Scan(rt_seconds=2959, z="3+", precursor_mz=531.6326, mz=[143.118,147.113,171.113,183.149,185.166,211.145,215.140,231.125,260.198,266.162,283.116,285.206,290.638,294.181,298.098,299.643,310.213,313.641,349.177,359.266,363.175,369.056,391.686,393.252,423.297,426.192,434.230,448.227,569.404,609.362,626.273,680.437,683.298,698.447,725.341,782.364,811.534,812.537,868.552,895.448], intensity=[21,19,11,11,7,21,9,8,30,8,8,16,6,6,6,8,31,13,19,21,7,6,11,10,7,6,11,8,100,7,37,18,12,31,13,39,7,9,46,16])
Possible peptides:
  KHC[Carbamidomethyl]AEVGLEPLVLK 99%
Modified residues: carbamidomethylation on C3
Formula: C71H121N19O20S
Theoretical neutral mass: 1591.8756 Da
Precursor error: +0.2 ppm
Share of listed intensity explained: 81%
Backbone bonds with an ion: 10 of 13
Source protein: LCCL domain-containing protein (PBANKA_1300700, A0A509API0)
Protein's organism: Plasmodium berghei
Observed mass: 1591.876 Da
Fragment ions:
143.12 → internal-GL-CO
147.11 → y1
171.11 → internal-GL
183.15 → internal-PL-CO
211.15 → internal-PL
260.20 → y2
266.16 → b2
285.21 → y5++
298.10 → internal-HC[Carbamidomethyl]
310.21 → internal-PLV
313.64 → b5++
359.27 → y3
363.18 → b6++
391.69 → b7++
423.30 → internal-PLVL
426.19 → b3
448.23 → b8++
569.40 → y5
626.27 → b5
680.44 → y6-H2O
698.45 → y6
725.34 → b6
782.36 → b7
811.53 → y7
868.55 → y8
895.45 → b8

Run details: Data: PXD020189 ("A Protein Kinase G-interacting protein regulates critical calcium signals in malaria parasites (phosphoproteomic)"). Organism of origin: Plasmodium berghei ANKA. Experimental condition: strain: ANKA. The proteins had been digested by trypsin. Acquired on Orbitrap Fusion Lumos.